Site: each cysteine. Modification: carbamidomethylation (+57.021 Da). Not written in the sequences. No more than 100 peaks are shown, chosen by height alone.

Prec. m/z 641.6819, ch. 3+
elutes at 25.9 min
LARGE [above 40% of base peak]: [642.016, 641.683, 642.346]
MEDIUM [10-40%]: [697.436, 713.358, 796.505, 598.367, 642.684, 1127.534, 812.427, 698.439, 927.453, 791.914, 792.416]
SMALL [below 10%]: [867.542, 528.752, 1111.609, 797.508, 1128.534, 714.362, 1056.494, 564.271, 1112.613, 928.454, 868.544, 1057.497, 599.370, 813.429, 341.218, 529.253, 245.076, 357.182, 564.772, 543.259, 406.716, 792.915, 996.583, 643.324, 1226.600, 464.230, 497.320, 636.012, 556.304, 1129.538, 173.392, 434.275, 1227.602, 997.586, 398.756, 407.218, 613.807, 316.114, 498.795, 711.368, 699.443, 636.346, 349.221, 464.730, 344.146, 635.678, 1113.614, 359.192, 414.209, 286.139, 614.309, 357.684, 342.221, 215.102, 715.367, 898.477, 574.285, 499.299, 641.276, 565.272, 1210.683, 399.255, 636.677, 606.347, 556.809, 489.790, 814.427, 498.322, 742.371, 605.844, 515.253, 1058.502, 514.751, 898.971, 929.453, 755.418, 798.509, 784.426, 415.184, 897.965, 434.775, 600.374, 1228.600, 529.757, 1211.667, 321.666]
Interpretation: RAADEVAVDEAVVTRPPK
Reliability: firm
Modified residues: none | Formula: C82H139N25O28 | Mass error: +0.9 ppm | Explained intensity: 96% | Backbone bonds with an ion: 11 of 17 | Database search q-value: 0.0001 | From protein: Small ribosomal subunit protein uS3 (rpsC, A0A0D8FWT4) | Location: 238-255 | Organism: Ferrimicrobium acidiphilum | Residues whose order the peaks leave open: R1-D4, E5-V6, P16-K18
Identified fragments: y3 (341.22), y4 (497.32), y5 (598.37), y6 (697.44), y6 2+ (349.22), y7 (796.51), y7 2+ (398.76), y8 (867.54), y8 2+ (434.28), y9 (996.58), y9 2+ (498.80), y10 (1111.61), y10 2+ (556.30), y11 (1210.68), y11 2+ (605.84), y14 2+ (755.42), b4 (414.21), b6 2+ (321.67), b7 (713.36), b7 2+ (357.18), b8 (812.43), b8 2+ (406.72), b9 (927.45), b9 2+ (464.23), b10 (1056.49), b10 2+ (528.75), b11 (1127.53), b11 2+ (564.27), b12 (1226.60), b12 2+ (613.81), b15 2+ (791.91), y9-H2O 2+ (489.79), a8 (784.43), precursor-H2O 3+ (635.68), precursor-NH3 3+ (636.01), precursor 3+ (641.68), VD internal (215.10), DE internal (245.08), AVD internal (286.14), ADE internal (316.11), DEV internal (344.15), ADEV internal (415.18), y3 iso1 (342.22), b7 2+ iso1 (357.68), y7 2+ iso1 (399.26), b8 2+ iso1 (407.22), y8 2+ iso1 (434.78), b9 2+ iso1 (464.73), y4 iso1 (498.32), y9 2+ iso1 (499.30), b10 2+ iso1 (529.25), b10 2+ iso2 (529.76), y10 2+ iso1 (556.81), b11 2+ iso1 (564.77), b11 2+ iso2 (565.27), y5 iso1 (599.37), y5 iso2 (600.37), y11 2+ iso1 (606.35), b12 2+ iso1 (614.31), precursor-NH3 3+ iso1 (636.35), precursor-NH3 3+ iso2 (636.68), precursor 3+ iso1 (642.02), precursor 3+ iso2 (642.35), precursor 3+ iso3 (642.68), y6 iso1 (698.44), y6 iso2 (699.44), b7 iso1 (714.36), b7 iso2 (715.37), b15 2+ iso1 (792.42), b15 2+ iso2 (792.92), y7 iso1 (797.51), y7 iso2 (798.51), b8 iso1 (813.43), b8 iso2 (814.43), y8 iso1 (868.54), b9 iso1 (928.45), b9 iso2 (929.45), y9 iso1 (997.59), b10 iso1 (1057.50), b10 iso2 (1058.50), y10 iso1 (1112.61), y10 iso2 (1113.61), b11 iso1 (1128.53), b11 iso2 (1129.54), b12 iso1 (1227.60), b12 iso2 (1228.60)

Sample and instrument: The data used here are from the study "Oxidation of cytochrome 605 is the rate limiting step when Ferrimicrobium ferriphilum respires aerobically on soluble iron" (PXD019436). Organism(s): Ferrimicrobium acidiphilum DSM 19497. Recorded for this sample: run type: fraction series; strain: DSM 19497; material: cells; fraction: basic reverse phase fraction 04. Digestion protease: trypsin. Recorded with HCD fragmentation (instrument: Orbitrap Fusion).